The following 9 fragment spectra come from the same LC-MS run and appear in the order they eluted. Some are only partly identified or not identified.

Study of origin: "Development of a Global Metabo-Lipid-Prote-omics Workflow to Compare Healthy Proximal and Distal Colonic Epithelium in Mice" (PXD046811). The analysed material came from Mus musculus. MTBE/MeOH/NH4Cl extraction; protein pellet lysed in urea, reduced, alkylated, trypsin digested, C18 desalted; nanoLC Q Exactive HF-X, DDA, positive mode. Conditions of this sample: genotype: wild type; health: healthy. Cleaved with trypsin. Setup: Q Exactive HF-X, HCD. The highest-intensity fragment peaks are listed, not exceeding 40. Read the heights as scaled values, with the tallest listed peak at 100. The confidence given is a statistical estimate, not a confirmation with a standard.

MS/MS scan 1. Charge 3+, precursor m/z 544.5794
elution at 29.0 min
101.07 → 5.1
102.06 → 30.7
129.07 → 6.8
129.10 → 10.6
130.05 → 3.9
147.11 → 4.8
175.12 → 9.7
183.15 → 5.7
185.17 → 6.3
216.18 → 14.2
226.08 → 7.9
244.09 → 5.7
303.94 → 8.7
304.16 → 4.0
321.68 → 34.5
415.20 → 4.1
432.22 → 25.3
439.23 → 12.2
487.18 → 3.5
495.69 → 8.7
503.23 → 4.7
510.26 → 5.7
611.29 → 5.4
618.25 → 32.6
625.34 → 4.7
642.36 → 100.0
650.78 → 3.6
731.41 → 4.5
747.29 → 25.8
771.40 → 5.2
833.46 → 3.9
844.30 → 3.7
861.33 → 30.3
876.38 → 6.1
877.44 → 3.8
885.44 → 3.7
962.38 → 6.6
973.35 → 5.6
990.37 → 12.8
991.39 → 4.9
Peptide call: SRDSGDENEPIQER, 99%
Annotated peaks:
| m/z | ion |
|---|---|
| 101.07 | Q immonium |
| 102.06 | E immonium |
| 175.12 | y1 |
| 226.08 | int(EN-H2O) |
| 244.09 | int(EN) |
| 304.16 | y2 |
| 321.68 | y5++ |
| 415.20 | y3-NH3 |
| 432.22 | y3 |
| 487.18 | b9-NH3++ |
| 495.69 | b9++ |
| 503.23 | b5 |
| 618.25 | b6 |
| 625.34 | y5-NH3 |
| 642.36 | y5 |
| 747.29 | b7 |
| 771.40 | y6 |
| 844.30 | b8-NH3 |
| 861.33 | b8 |
| 885.44 | y7 |
| 962.38 | a9 |
| 973.35 | b9-NH3 |
| 990.37 | b9 |

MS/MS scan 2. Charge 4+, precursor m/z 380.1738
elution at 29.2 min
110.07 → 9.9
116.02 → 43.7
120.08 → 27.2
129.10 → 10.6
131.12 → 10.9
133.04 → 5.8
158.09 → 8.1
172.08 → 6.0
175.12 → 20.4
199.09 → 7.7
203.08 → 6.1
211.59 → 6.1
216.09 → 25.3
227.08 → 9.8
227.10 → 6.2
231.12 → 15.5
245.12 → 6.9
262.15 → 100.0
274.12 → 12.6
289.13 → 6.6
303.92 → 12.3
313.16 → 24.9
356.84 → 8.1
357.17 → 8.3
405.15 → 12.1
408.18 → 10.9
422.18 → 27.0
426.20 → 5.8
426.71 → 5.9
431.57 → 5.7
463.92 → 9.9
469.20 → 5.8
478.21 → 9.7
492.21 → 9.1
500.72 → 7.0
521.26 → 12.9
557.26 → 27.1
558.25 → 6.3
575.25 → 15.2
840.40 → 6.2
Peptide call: M(ox)WALFEDPYSSR, 90%
Annotated peaks:
| m/z | ion |
|---|---|
| 120.08 | F immonium |
| 158.09 | y1-NH3 |
| 175.12 | y1 |
| 245.12 | y2-NH3 |
| 262.15 | y2 |
| 405.15 | b3 |
| 492.21 | y8-NH3++ |
| 500.72 | y8++ |
| 557.26 | y9++ |

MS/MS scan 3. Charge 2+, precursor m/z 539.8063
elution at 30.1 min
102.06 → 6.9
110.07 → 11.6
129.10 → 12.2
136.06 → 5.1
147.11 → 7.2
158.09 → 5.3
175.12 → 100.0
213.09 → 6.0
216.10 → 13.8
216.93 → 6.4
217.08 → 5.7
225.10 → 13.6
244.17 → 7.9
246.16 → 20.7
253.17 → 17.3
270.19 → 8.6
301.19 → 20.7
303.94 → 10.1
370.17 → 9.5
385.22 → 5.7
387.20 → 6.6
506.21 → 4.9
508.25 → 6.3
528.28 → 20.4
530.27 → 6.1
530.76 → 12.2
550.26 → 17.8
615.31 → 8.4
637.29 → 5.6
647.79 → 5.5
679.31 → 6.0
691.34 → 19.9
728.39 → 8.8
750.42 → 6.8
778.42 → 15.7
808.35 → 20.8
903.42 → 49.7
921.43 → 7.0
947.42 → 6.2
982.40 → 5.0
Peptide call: unidentified

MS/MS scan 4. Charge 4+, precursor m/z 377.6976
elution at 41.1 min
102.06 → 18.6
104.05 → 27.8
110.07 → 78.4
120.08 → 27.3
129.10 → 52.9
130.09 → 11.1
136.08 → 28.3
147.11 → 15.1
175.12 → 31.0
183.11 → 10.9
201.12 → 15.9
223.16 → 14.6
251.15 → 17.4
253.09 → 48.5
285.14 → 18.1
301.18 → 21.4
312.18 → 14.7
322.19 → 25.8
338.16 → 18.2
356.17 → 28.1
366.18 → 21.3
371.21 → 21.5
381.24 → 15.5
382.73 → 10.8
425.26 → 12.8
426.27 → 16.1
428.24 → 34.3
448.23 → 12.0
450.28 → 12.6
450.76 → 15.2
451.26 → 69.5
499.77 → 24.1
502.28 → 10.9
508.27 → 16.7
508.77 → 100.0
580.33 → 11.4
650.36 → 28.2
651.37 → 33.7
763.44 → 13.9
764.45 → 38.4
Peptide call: HFAMEMHIVHKK, 90%
Annotated peaks:
| m/z | ion |
|---|---|
| 102.06 | E immonium |
| 104.05 | M immonium |
| 110.07 | H immonium |
| 120.08 | F immonium |
| 129.10 | y1-H2O |
| 130.09 | y1-NH3 |
| 147.11 | y1 |
| 285.14 | b2 |
| 338.16 | b3-H2O |
| 356.17 | b3 |
| 366.18 | b9+++ |
| 381.24 | y6++ |
| 502.28 | y8-H2O++ |

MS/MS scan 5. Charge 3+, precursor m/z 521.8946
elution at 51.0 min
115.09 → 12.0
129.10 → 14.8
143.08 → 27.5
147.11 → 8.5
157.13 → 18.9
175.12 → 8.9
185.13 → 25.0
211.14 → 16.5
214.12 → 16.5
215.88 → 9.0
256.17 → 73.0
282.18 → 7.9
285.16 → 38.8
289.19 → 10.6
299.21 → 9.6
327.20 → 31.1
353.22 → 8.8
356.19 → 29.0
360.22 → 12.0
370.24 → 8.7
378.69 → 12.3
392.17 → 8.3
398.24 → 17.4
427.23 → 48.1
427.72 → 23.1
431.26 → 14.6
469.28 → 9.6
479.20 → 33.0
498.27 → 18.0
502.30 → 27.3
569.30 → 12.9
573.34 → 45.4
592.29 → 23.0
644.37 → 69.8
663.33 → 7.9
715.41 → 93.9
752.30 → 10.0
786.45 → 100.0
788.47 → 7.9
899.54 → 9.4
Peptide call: EELHTC(cam)MALSGC(cam)R, 90%
Annotated peaks:
| m/z | ion |
|---|---|
| 175.12 | y1 |
| 392.17 | y3 |
| 479.20 | y4 |
| 592.29 | y5 |
| 663.33 | y6 |
| 752.30 | b6-H2O |
Another precursor seems to contribute: AAIAAAAAAAAAK/2 at m/z 521.31, with b2 143.08, y1 147.11, b3 256.17, y3 289.19, b4 327.20, y4 360.22, b5 398.24, y5 431.26, b6 469.28, y6 502.30, y7 573.34, y8 644.37, y9 715.41, y10 786.45

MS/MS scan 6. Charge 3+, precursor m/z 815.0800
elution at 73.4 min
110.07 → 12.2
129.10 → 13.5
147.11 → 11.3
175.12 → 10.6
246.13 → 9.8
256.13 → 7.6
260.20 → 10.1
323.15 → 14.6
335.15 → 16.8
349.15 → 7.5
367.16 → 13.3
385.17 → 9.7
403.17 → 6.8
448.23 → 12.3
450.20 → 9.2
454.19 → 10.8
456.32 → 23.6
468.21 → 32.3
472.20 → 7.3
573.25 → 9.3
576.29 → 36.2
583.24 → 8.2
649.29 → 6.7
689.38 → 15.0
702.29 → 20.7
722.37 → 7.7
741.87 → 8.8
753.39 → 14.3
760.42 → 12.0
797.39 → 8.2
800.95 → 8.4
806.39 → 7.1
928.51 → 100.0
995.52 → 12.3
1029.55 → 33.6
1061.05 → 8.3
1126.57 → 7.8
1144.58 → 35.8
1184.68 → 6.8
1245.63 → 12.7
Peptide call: GQHMSEQFSQVNC(cam)LNKVPVLK, 90%
Annotated peaks:
| m/z | ion |
|---|---|
| 110.07 | H immonium |
| 129.10 | y1-H2O |
| 147.11 | y1 |
| 260.20 | y2 |
| 323.15 | b3 |
| 454.19 | b4 |
| 456.32 | y4 |
| 753.39 | y19+++ |
| 995.52 | y17++ |
| 1061.05 | y18++ |
| 1184.68 | y10 |

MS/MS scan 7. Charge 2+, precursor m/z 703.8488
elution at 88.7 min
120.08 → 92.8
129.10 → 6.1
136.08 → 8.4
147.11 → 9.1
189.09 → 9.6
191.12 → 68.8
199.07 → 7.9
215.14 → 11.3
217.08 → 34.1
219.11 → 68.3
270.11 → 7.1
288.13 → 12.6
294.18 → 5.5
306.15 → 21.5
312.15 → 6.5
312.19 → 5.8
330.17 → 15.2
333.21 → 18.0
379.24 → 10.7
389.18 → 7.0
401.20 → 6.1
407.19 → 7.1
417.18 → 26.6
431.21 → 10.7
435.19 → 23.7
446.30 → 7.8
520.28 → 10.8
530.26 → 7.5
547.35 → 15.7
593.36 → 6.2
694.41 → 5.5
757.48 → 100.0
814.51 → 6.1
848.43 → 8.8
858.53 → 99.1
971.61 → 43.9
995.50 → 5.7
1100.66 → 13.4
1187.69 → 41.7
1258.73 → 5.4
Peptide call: FTYFSSLSPMAR, 60%
Annotated peaks:
| m/z | ion |
|---|---|
| 120.08 | F immonium |
| 136.08 | Y immonium |
| 848.43 | y8 |
| 995.50 | y9 |
Another precursor seems to contribute: FASEITPITISVK/2 at m/z 703.40, with y1 147.11, b2 219.11, b3 306.15, y3 333.21, b4 435.19, y4 446.30, y5 547.35, y7 757.48, y8 858.53, y9 971.61, y10 1100.66, y11 1187.69, y12 1258.73

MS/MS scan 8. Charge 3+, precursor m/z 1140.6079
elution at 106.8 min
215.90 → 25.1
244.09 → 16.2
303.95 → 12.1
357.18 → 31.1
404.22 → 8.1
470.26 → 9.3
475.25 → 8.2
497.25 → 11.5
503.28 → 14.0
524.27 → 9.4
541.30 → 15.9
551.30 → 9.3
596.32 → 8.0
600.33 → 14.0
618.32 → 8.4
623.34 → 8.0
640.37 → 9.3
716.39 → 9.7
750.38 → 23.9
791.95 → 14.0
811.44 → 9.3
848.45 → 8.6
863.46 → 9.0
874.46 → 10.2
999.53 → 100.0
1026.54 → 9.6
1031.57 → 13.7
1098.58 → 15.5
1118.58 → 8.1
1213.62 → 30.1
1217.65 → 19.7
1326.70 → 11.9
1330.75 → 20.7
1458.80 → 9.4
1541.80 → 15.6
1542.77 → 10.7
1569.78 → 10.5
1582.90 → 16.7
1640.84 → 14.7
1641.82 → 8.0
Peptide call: ANIGPHLTQVSVIQYGSINTIDVPWNVVQEK, 90%
Annotated peaks:
| m/z | ion |
|---|---|
| 357.18 | int(VQE) |
| 404.22 | y3 |
| 497.25 | int(VPWN) |
| 503.28 | y4 |
| 551.30 | b11-NH3++ |
| 596.32 | int(PWNVV) |
| 600.33 | b12-H2O++ |
| 716.39 | y6 |
| 811.44 | b15++ |
| 874.46 | b17-H2O++ |
| 999.53 | y8 |
| 1031.57 | b10 |
| 1098.58 | y9 |
| 1118.58 | b11 |
| 1213.62 | y10 |
| 1217.65 | b12 |
| 1326.70 | y11 |
| 1330.75 | b13 |
| 1458.80 | b14 |
| 1541.80 | y13 |

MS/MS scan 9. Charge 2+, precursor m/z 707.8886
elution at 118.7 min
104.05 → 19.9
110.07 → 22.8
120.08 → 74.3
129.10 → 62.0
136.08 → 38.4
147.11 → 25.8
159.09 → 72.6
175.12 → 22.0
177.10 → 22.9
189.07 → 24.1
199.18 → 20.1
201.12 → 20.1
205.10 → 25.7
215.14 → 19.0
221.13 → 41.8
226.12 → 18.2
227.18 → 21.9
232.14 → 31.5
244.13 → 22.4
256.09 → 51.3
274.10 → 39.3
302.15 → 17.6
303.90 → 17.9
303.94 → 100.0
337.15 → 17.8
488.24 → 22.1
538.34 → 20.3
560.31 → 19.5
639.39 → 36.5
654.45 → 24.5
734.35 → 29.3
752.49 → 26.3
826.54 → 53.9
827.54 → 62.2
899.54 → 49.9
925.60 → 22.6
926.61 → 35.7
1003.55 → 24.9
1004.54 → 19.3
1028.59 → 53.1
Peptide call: DSALEFLTHLIR, 99%
Annotated peaks:
| m/z | ion |
|---|---|
| 110.07 | H immonium |
| 120.08 | F immonium |
| 175.12 | y1 |
| 256.09 | b3-H2O |
| 274.10 | b3 |
| 538.34 | y4 |
| 639.39 | y5 |
| 899.54 | y7 |
| 1028.59 | y8 |
Another precursor seems to contribute: MGLWVTAPIALLK/2 at m/z 706.92, with y1 147.11, b2 189.07, b3 302.15, y6 654.45, y8 826.54, y9 925.60